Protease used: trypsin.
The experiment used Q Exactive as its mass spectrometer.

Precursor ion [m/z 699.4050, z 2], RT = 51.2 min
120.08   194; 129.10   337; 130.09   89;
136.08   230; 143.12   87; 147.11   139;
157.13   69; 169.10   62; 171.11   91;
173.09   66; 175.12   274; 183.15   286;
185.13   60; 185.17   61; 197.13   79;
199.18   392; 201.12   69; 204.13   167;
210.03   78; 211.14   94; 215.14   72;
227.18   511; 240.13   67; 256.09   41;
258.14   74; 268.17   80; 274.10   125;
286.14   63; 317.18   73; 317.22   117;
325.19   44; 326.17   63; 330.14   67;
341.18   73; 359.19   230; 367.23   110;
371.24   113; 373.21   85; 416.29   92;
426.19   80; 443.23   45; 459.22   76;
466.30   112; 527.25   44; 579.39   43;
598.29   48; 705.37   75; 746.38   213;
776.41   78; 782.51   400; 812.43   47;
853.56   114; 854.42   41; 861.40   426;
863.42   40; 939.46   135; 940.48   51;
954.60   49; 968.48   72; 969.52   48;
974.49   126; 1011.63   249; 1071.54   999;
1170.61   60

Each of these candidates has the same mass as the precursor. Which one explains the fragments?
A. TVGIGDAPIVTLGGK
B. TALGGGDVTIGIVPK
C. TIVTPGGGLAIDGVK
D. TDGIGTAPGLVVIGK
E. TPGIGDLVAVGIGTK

D, which is TDGIGTAPGLVVIGK. A count of matched b and y ions gives 4 for A, 2 for B, 2 for C, 9 for D and 1 for E.

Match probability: 99%
Peak annotations:
mz,ion
129.10,y1-H2O
130.09,y1-NH3
147.11,y1
204.13,y2
256.09,b3-H2O
268.17,int. PGL
274.10,b3
286.14,int. DGI
317.22,y3
367.23,int. PGLV
416.29,y4
426.19,b5-H2O
466.30,int. PGLVV
527.25,b6-H2O
579.39,int. PGLVVI
598.29,b7-H2O
782.51,y8
853.56,y9
954.60,y10
1011.63,y11